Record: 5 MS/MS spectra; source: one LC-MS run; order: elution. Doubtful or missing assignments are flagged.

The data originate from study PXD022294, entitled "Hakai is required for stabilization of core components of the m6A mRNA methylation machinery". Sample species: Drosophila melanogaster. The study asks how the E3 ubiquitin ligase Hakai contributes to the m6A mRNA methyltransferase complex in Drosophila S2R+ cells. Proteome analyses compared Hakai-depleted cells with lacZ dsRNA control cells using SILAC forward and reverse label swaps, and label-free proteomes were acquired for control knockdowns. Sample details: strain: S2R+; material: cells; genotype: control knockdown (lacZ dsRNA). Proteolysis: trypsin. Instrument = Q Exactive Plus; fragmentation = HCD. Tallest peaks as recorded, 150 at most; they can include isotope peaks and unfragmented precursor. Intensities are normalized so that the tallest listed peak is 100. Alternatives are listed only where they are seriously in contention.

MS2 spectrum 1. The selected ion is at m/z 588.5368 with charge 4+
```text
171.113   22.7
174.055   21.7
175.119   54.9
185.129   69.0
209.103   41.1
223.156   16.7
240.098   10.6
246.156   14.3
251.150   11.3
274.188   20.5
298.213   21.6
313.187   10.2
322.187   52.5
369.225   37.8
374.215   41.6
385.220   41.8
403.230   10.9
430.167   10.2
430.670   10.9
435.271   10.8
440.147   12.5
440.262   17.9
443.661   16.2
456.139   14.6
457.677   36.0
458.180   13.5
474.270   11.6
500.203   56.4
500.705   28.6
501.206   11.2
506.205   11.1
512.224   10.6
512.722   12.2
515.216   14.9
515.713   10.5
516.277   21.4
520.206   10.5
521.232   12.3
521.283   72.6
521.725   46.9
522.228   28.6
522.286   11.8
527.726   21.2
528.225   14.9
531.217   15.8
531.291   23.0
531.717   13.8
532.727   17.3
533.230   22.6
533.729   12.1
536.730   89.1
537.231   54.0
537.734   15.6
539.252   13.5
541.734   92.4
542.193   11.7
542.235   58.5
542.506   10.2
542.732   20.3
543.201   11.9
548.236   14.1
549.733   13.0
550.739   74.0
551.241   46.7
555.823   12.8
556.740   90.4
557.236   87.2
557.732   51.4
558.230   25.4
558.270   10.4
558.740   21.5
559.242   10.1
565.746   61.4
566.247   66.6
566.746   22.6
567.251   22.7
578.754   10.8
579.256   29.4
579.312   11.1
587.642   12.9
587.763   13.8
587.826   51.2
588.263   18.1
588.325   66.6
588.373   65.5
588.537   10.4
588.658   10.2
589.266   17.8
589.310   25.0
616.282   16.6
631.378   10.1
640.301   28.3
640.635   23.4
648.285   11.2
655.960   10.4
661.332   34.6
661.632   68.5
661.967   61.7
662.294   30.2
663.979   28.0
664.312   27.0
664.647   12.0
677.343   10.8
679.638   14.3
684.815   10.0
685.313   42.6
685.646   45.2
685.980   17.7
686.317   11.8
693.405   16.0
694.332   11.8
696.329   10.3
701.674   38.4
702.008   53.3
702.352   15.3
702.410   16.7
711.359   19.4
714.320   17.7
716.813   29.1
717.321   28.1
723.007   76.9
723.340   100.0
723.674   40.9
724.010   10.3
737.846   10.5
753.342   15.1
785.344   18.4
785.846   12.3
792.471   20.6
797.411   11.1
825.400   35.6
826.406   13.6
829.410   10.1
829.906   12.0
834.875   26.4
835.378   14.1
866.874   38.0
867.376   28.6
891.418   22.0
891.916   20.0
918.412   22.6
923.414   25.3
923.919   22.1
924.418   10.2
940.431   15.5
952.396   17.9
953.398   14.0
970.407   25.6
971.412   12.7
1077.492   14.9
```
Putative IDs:
1. AILAHIYHHAM[Oxidation]HDNW[Trp->Kynurenin]FQAR (90%)
Ion assignments:
- 175.119: y1
- 185.129: b2
- 246.156: y2
- 298.213: b3
- 322.187: internal-LAH
- 374.215: y3
- 435.271: internal-ILAH
- 521.283: y4
- 522.286: y4 isotope
- 539.252: y8^2
- 542.506: y17^4
- 588.537: parent^4
- 616.282: y10-CH4SO^2
- 648.285: y10^2
- 661.632: y15^3
- 661.967: y15^3 isotope
- 684.815: y11-CH4SO^2
- 685.313: y16^3
- 685.646: y16^3 isotope
- 685.980: y16^3 2nd isotope
- 686.317: y16^3 3rd isotope
- 694.332: y5-NH3
- 711.359: y5
- 716.813: y11^2
- 717.321: y11^2 isotope
- 723.007: y17^3
- 723.340: y17^3 isotope
- 723.674: y17^3 2nd isotope
- 724.010: y17^3 3rd isotope
- 753.342: y12-CH4SO^2
- 785.344: y12^2
- 785.846: y12^2 isotope
- 825.400: y6
- 826.406: y6 isotope
- 834.875: y13-CH4SO^2
- 835.378: y13-CH4SO^2 isotope
- 866.874: y13^2
- 867.376: y13^2 isotope
- 891.418: y14-CH4SO^2
- 891.916: y14-CH4SO^2 isotope
- 923.414: y14^2
- 923.919: y14^2 isotope
- 924.418: y14^2 2nd isotope
- 940.431: y7
- 1077.492: y8

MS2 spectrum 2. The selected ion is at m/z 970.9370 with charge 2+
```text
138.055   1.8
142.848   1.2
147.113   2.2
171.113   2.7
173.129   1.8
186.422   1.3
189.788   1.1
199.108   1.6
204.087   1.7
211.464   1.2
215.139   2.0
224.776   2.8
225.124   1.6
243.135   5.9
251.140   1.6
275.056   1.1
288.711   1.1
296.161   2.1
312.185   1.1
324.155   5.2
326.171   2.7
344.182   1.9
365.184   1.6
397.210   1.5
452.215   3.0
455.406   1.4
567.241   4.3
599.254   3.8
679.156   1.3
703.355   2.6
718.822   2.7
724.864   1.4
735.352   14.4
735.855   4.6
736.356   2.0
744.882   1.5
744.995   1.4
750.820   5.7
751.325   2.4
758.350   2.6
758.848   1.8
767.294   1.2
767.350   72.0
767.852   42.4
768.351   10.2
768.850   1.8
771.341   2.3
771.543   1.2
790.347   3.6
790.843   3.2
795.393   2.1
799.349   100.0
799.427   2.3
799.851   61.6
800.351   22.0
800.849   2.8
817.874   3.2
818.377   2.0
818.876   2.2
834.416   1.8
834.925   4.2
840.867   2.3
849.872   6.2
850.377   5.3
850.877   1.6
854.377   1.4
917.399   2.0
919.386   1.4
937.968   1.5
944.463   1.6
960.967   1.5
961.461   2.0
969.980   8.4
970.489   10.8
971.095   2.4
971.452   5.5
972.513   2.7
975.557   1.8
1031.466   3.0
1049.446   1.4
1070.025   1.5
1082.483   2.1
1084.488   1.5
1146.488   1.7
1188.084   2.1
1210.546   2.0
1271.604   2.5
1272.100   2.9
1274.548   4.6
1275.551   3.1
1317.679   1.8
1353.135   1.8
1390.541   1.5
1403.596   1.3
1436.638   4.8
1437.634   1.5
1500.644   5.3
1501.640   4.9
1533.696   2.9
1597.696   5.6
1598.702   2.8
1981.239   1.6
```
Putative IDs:
1. ELTPPEGADLM[Oxidation]TASMM[Dioxidation]AK (45%)
2. ELTPPEGADLM[Oxidation]TASM[Dioxidation]MAK (45%)
Same sequence; the site is what is uncertain.
Ion assignments for the first candidate:
- 147.113: y1
- 171.113: internal-TP-CO
- 199.108: internal-TP
- 215.139: a2
- 225.124: b2-H2O
- 243.135: b2
- 296.161: internal-TPP
- 324.155: internal-PPE
- 326.171: b3-H2O
- 344.182: b3
- 452.215: internal-PPEGA
- 567.241: internal-PPEGAD
- 599.254: y5
- 718.822: y14-CH4SO^2
- 750.820: y14^2
- 751.325: y14^2 isotope
- 767.350: y15-CH4SO^2
- 767.852: y15-CH4SO^2 isotope
- 768.351: y15-CH4SO^2 2nd isotope
- 768.850: y15-CH4SO^2 3rd isotope
- 771.341: y7
- 790.347: y15-H2O^2
- 790.843: y15-H2O^2 isotope
- 795.393: b8
- 799.349: y15^2
- 799.851: y15^2 isotope
- 800.351: y15^2 2nd isotope
- 800.849: y15^2 3rd isotope
- 817.874: y16-CH4SO^2
- 818.377: y16-CH4SO^2 isotope
- 818.876: y16-CH4SO^2 2nd isotope
- 840.867: y16-H2O^2
- 849.872: y16^2
- 850.377: y16^2 isotope
- 850.877: y16^2 2nd isotope
- 854.377: y8-CH4SO
- 1031.466: y9
- 1082.483: y10-CH4SO
- 1146.488: y10
- 1210.546: y12-CH4SO
- 1271.604: b12
- 1274.548: y12
- 1275.551: y12 isotope
- 1403.596: y13
- 1436.638: y14-CH4SO
- 1437.634: y14-CH4SO isotope
- 1500.644: y14
- 1501.640: y14 isotope
- 1533.696: y15-CH4SO
- 1597.696: y15
- 1598.702: y15 isotope

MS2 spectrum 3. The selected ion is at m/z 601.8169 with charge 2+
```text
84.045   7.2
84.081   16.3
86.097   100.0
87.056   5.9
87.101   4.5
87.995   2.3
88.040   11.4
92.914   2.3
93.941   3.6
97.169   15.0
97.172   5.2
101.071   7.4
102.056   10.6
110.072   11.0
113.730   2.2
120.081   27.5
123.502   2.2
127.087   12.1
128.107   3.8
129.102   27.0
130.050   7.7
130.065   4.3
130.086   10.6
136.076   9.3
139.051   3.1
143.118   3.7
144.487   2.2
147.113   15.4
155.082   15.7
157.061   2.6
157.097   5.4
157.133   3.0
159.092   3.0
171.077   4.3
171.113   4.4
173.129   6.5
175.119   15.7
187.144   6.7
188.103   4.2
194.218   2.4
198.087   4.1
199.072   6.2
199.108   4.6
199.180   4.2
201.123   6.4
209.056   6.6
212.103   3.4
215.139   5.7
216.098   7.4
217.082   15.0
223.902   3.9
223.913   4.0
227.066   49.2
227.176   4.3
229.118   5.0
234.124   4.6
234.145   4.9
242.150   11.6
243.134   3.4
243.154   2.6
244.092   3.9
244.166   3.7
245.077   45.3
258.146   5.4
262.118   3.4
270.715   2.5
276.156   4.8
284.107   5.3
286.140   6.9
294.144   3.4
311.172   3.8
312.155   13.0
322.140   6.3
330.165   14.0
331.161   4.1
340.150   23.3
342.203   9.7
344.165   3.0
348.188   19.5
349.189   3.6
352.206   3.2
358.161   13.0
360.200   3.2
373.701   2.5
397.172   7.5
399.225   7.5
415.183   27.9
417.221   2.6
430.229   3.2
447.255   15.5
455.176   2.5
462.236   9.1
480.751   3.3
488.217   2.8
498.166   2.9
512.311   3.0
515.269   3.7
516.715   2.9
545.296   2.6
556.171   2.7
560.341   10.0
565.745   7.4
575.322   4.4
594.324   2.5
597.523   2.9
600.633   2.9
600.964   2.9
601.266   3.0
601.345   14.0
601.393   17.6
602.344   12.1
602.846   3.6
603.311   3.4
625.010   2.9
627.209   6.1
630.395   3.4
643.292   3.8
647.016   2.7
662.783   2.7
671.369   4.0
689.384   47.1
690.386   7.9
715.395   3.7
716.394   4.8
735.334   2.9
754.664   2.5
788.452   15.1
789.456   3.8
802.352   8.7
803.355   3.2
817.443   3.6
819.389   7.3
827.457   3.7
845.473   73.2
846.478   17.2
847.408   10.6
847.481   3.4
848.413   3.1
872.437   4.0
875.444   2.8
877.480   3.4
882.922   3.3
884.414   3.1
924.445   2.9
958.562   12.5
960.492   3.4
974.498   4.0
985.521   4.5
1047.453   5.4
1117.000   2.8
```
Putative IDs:
1. [Acetyl]-DSLGVEIVNSK (85%)
2. another sequence or form (15%)
Ion assignments:
- 84.045: imm(E-H2O)
- 84.081: imm(K-NH3)
- 86.097: imm(L/I)
- 87.056: imm(N)
- 87.101: imm(L/I) isotope
- 88.040: imm(D)
- 102.056: imm(E)
- 129.102: y1-H2O
- 130.050: a1
- 130.086: y1-NH3
- 143.118: internal-LG-CO
- 147.113: y1
- 157.097: internal-GV
- 171.113: internal-LG
- 173.129: internal-SL-CO
- 201.123: internal-SL
- 215.139: internal-EI-CO
- 217.082: a2
- 227.066: b2-H2O
- 229.118: internal-VE
- 234.145: y2
- 243.134: internal-EI
- 245.077: b2
- 258.146: internal-SLG
- 286.140: internal-GVE
- 330.165: a3
- 331.161: y3-NH3
- 340.150: b3-H2O
- 342.203: internal-VEI
- 348.188: y3
- 349.189: y3 isotope
- 358.161: b3
- 397.172: b4-H2O
- 399.225: internal-LGVE
- 415.183: b4
- 430.229: y4-NH3
- 447.255: y4
- 560.341: y5
- 643.292: b6
- 671.369: y6-H2O
- 689.384: y6
- 690.386: y6 isotope
- 788.452: y7
- 789.456: y7 isotope
- 827.457: y8-H2O
- 845.473: y8
- 846.478: y8 isotope
- 847.481: y8 2nd isotope
- 958.562: y9

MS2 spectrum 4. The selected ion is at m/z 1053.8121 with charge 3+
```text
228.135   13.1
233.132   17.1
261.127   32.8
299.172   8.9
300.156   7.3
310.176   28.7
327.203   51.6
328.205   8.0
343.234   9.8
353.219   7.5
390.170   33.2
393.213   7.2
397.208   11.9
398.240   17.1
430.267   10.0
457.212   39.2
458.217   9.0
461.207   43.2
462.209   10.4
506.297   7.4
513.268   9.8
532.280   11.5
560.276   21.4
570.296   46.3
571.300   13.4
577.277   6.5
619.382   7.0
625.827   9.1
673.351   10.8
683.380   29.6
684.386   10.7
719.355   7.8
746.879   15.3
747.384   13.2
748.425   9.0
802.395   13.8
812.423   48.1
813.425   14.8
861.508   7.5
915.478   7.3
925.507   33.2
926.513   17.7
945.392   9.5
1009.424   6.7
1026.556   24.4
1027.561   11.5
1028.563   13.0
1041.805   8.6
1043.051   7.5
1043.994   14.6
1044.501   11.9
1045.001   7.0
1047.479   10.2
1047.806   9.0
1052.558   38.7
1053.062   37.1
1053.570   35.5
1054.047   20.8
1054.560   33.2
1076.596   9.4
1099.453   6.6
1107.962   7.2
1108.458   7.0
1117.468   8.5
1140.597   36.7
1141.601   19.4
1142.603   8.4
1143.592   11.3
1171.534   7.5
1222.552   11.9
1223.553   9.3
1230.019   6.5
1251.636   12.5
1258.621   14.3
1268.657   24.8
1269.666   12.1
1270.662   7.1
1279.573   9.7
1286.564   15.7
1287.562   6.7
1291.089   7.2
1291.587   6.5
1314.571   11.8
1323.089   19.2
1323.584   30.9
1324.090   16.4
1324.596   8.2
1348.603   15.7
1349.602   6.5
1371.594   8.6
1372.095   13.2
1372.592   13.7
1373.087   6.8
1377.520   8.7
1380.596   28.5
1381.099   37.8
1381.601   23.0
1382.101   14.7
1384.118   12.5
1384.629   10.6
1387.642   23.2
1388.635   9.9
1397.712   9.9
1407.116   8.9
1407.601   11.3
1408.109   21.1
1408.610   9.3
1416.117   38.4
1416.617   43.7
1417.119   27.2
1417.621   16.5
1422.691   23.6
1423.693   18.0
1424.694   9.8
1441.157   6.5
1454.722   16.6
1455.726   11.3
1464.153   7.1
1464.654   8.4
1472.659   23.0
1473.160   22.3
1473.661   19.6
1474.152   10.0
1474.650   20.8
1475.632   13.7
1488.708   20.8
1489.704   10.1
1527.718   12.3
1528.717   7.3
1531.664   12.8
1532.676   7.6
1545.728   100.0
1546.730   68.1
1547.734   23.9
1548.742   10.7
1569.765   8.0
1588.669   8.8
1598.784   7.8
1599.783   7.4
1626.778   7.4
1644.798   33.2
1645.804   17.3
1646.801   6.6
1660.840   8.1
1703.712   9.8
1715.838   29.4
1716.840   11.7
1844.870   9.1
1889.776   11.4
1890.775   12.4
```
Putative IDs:
1. VNLADSNGERDDTSGGDGEQNTLEILM[Oxidation]YK via the M+2 peak (99%)
Ion assignments:
- 228.135: internal-NL
- 233.132: internal-LM[Oxidation]-CO
- 261.127: internal-LM[Oxidation]
- 299.172: internal-NLA
- 300.156: internal-LAD
- 310.176: y2
- 327.203: b3
- 328.205: b3 isotope
- 393.213: y3-CH4SO
- 398.240: b4
- 457.212: y3
- 458.217: y3 isotope
- 506.297: y4-CH4SO
- 513.268: b5
- 570.296: y4
- 571.300: y4 isotope
- 619.382: y5-CH4SO
- 625.827: y10-H2O^2
- 683.380: y5
- 684.386: y5 isotope
- 719.355: y12-NH3^2
- 748.425: y6-CH4SO
- 812.423: y6
- 813.425: y6 isotope
- 861.508: y7-CH4SO
- 925.507: y7
- 926.513: y7 isotope
- 945.392: b19^2
- 1009.424: b20^2
- 1026.556: y8
- 1027.561: y8 isotope
- 1028.563: y8 2nd isotope
- 1047.479: parent-NH3^3
- 1047.806: parent-NH3^3 isotope
- 1076.596: y9-CH4SO
- 1107.962: b22-H2O^2
- 1108.458: b22-H2O^2 isotope
- 1140.597: y9
- 1141.601: y9 isotope
- 1142.603: y9 2nd isotope
- 1171.534: b11
- 1222.552: y22^2
- 1251.636: y10-NH3
- 1268.657: y10
- 1269.666: y10 isotope
- 1270.662: y10 2nd isotope
- 1279.573: y23^2
- 1286.564: b12
- 1287.562: b12 isotope
- 1291.089: y24-CH4SO^2
- 1291.587: y24-CH4SO^2 isotope
- 1314.571: y24-NH3^2
- 1323.089: y24^2
- 1323.584: y24^2 isotope
- 1324.090: y24^2 2nd isotope
- 1324.596: y24^2 3rd isotope
- 1348.603: y25-CH4SO^2
- 1371.594: y25-H2O^2
- 1372.095: y25-H2O^2 isotope
- 1372.592: y25-H2O^2 2nd isotope
- 1373.087: y25-H2O^2 3rd isotope
- 1380.596: y25^2
- 1381.099: y25^2 isotope
- 1381.601: y25^2 2nd isotope
- 1382.101: y25^2 3rd isotope
- 1384.118: y26-CH4SO^2
- 1384.629: y26-CH4SO^2 isotope
- 1397.712: y11
- 1407.116: y26-H2O^2
- 1416.117: y26^2
- 1416.617: y26^2 isotope
- 1417.119: y26^2 2nd isotope
- 1417.621: y26^2 3rd isotope
- 1454.722: y12
- 1455.726: y12 isotope
- 1464.153: y27-NH3^2
- 1464.654: y27-NH3^2 isotope
- 1472.659: y27^2
- 1473.160: y27^2 isotope
- 1473.661: y27^2 2nd isotope
- 1474.152: y27^2 3rd isotope
- 1474.650: b14
- 1531.664: b15
- 1532.676: b15 isotope
- 1626.778: y14
- 1703.712: b17
- 1889.776: b19
- 1890.775: b19 isotope

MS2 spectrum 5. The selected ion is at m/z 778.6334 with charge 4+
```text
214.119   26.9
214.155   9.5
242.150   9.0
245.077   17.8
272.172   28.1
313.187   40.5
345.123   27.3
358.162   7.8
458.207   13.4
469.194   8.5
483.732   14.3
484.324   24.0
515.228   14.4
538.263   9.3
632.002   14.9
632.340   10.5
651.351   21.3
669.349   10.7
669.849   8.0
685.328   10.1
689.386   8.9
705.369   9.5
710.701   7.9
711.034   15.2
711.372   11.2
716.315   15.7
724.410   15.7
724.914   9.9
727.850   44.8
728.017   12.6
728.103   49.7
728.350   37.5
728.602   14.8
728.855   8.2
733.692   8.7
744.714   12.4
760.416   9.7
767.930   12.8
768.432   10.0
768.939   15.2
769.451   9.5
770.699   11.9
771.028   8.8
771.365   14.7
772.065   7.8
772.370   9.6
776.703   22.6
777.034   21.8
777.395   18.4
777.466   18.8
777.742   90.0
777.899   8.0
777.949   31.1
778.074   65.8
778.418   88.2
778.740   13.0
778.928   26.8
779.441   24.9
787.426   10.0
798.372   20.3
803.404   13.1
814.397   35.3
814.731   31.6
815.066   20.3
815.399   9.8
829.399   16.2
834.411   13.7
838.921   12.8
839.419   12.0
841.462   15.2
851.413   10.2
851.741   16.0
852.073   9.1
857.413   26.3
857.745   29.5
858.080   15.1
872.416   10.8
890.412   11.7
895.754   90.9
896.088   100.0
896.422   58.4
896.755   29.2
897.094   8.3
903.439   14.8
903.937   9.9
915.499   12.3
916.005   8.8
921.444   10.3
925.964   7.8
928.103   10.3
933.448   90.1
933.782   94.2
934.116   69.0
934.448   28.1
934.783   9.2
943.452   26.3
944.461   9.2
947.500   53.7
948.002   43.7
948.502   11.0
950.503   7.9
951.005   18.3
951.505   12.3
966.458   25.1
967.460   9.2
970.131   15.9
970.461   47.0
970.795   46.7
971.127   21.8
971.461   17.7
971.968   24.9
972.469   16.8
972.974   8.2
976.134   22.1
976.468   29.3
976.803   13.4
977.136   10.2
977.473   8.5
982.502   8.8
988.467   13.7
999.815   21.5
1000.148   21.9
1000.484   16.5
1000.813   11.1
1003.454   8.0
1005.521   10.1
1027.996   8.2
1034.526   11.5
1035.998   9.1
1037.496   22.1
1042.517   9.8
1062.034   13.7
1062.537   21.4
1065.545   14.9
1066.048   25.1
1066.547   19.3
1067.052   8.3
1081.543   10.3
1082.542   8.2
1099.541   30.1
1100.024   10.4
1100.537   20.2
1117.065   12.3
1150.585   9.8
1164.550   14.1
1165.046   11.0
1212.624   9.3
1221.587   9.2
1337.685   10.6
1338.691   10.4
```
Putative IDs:
1. LAQLDELEQQHEAAQQQLAHLC[Nethylmaleimide]QNAR via the M+1 peak (99%)
Ion assignments:
- 313.187: b3
- 358.162: internal-LDE
- 483.732: y7^2
- 716.315: y5
- 733.692: y18^3
- 776.703: y19^3
- 777.034: y19^3 isotope
- 803.404: y13^2
- 814.397: y20^3
- 814.731: y20^3 isotope
- 815.066: y20^3 2nd isotope
- 815.399: y20^3 3rd isotope
- 829.399: y6
- 838.921: y14^2
- 839.419: y14^2 isotope
- 857.413: y21^3
- 857.745: y21^3 isotope
- 858.080: y21^3 2nd isotope
- 895.754: y22^3
- 896.088: y22^3 isotope
- 896.422: y22^3 2nd isotope
- 896.755: y22^3 3rd isotope
- 903.439: y15^2
- 903.937: y15^2 isotope
- 933.448: y23^3
- 933.782: y23^3 isotope
- 934.116: y23^3 2nd isotope
- 934.448: y23^3 3rd isotope
- 966.458: y7
- 967.460: y7 isotope
- 971.968: y16^2
- 972.469: y16^2 isotope
- 972.974: y16^2 2nd isotope
- 976.134: y24^3
- 976.468: y24^3 isotope
- 976.803: y24^3 2nd isotope
- 977.136: y24^3 3rd isotope
- 999.815: y25^3
- 1000.148: y25^3 isotope
- 1000.484: y25^3 2nd isotope
- 1000.813: y25^3 3rd isotope
- 1035.998: y17^2
- 1037.496: y8
- 1100.024: y18^2
- 1150.585: y9
- 1164.550: y19^2
- 1165.046: y19^2 isotope